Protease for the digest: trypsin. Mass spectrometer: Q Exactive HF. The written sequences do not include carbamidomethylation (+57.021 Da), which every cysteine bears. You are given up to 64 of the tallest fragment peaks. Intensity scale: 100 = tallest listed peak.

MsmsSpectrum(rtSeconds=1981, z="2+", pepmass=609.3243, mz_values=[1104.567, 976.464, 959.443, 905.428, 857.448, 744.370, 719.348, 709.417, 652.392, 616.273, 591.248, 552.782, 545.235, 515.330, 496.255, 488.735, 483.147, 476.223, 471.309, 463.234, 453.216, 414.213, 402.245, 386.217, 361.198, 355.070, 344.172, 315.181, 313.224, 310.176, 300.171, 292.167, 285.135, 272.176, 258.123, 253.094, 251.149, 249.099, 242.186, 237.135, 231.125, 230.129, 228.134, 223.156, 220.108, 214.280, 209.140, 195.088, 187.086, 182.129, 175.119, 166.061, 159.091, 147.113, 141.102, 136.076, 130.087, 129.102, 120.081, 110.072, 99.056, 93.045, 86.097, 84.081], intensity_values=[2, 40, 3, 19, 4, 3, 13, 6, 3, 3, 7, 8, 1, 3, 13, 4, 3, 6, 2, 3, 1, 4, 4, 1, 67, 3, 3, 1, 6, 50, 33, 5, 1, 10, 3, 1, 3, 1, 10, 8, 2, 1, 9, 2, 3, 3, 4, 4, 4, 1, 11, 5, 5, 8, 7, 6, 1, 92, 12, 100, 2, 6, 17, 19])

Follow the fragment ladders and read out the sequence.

The precursor m/z of 609.3243 at charge 2+ translates to a neutral mass of 1216.634 Da.

The y ions, taken from the C-terminus, build up from water plus a proton (19.018):
y1 175.119: +156.101 = R
y2 361.198: +186.079 = W
y3 476.223: +115.025 = D
y4 591.248: +115.025 = D
y5 719.348: +128.100 = K
y6 905.428: +186.080 = W
y7 976.464: +71.036 = A
y8 1104.567: +128.103 = K
Step from the last y ion to MH+: 113.07 = L/I

The b ladder begins at 1.007 (a proton) and is read from the N-terminus:
b2 242.186: +241.179 = a gap that may be K + L/I (this step gives no order)
b3 313.224: +71.038 = A
b ion 857.448: +544.224 = residues not identified by this step
Going from the last b ion to the whole peptide (MH+ minus water): 342.18 = a gap that may be R + W (this step gives no order)

IKAWKDDWR, calculated mass 1216.635 Da, is the peptide that was matched. Telling L from I takes more than these masses.

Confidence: 0.99
Fragment ions: y1 = 175.12 | y2 = 361.20 | y3 = 476.22 | y4 = 591.25 | y5 = 719.35 | y6 = 905.43 | y6 2+ = 453.22 | y7 = 976.46 | y7 2+ = 488.74 | y8 = 1104.57 | y8 2+ = 552.78 | b2 = 242.19 | b3 = 313.22 | b7 = 857.45 | y2-NH3 = 344.17 | y7-NH3 = 959.44 | KAW internal = 386.22 | WKDD internal = 545.24 | K-NH3 immonium = 84.08 | L/I immonium = 86.10 | W immonium = 159.09